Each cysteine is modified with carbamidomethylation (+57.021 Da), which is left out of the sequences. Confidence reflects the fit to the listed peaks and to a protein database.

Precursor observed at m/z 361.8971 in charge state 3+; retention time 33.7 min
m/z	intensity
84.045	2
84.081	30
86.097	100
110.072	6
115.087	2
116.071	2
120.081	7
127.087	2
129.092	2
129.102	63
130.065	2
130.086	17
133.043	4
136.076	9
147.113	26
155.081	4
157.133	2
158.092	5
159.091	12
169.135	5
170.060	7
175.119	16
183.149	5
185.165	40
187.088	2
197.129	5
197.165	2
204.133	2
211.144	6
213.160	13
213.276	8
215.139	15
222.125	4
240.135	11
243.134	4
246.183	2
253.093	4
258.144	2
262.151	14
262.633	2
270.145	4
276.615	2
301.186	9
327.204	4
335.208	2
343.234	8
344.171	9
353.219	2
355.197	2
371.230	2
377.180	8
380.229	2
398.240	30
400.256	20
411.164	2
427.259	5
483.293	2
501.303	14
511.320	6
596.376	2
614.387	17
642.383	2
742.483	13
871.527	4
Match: VLEKLTGPVK
Match probability: 99%
Close rivals: none close
Mass error: -0.4 ppm
Matched intensity: 68%
Bonds covered: 8 of 9
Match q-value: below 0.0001
Observed mass: 1082.669 Da
Order not fixed by the main ion series: V1-L2
Labelled peaks:
84.045,immonium E-H2O
84.081,immonium K-NH3
86.097,immonium L/I
127.087,internal GP-CO
129.102,y1-H2O
130.086,y1-NH3
147.113,y1
155.081,internal GP
169.135,internal PV-CO
185.165,a2
197.129,internal PV
213.160,b2
215.139,internal LT
240.135,internal EK-H2O
243.134,internal LE
246.183,y2
258.144,internal EK
343.234,y3
355.197,internal TGPV
371.230,b7^2
400.256,y4
427.259,y8-H2O^2
483.293,y5-H2O
501.303,y5
596.376,y6-H2O
614.387,y6
742.483,y7
871.527,y8

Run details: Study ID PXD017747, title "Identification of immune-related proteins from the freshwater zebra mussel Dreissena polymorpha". The biological material was derived from Dreissena polymorpha. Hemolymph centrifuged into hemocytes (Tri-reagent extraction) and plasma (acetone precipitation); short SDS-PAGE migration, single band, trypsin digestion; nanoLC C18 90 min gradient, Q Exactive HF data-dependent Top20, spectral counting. Enzyme used for proteolysis: trypsin. Mass spectrometer used: Q Exactive HF.